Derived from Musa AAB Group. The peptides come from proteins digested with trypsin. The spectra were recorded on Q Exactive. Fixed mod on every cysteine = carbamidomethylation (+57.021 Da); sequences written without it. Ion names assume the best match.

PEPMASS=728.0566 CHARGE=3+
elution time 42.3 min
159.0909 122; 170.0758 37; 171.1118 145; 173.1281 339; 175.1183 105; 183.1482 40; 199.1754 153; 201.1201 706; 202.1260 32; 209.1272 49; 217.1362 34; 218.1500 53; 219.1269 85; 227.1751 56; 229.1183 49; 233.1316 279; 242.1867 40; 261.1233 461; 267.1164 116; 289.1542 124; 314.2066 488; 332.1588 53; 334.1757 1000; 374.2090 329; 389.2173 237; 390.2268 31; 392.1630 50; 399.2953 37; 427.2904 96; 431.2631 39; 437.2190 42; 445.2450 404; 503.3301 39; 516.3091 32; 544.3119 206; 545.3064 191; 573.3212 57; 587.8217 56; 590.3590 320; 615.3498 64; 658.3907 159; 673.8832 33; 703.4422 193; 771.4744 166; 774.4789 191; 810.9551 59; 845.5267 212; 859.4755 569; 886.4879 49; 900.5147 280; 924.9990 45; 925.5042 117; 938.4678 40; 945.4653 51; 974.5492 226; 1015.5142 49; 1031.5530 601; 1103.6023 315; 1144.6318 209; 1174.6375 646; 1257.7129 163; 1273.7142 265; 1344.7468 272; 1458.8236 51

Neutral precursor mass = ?
2181.148 Da, calculated as (m/z − 1.00728) × 3.

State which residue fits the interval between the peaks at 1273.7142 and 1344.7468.
The two peaks differ by 71.0326; this matches alanine (A), residue mass 71.0371.

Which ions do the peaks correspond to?
171.1118 b(2), 175.1183 y(1), 334.1757 b(3), 374.2090 internal PYL, 392.1630 internal YMP, 445.2450 internal PYLA, 503.3301 y(4), 544.3119 internal PYLAV, 587.8217 y(11)^2, 590.3590 y(5), 615.3498 internal PYLAVA, 703.4422 y(6), 774.4789 y(7), 810.9551 y(15)^2, 845.5267 y(8), 859.4755 y(16)^2, 924.9990 y(17)^2, 974.5492 y(9), 1103.6023 y(10), 1174.6375 y(11), 1273.7142 y(12), 1344.7468 y(13)

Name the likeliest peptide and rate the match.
{"LGYMPYLAVAEEAAISSLKR": 0.99}

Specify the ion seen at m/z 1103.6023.
The m/z 1103.6023 peak is y(10), meaning the last 10 residues (EEAAISSLKR), charge 1+.

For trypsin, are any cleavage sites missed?
1, after K19.

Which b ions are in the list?
b2 and b3.

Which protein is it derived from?
(wild Malaysian banana) hypothetical protein (GSMUA_244160.1, A0A804KNK9, Musa acuminata), residues 117 to 136.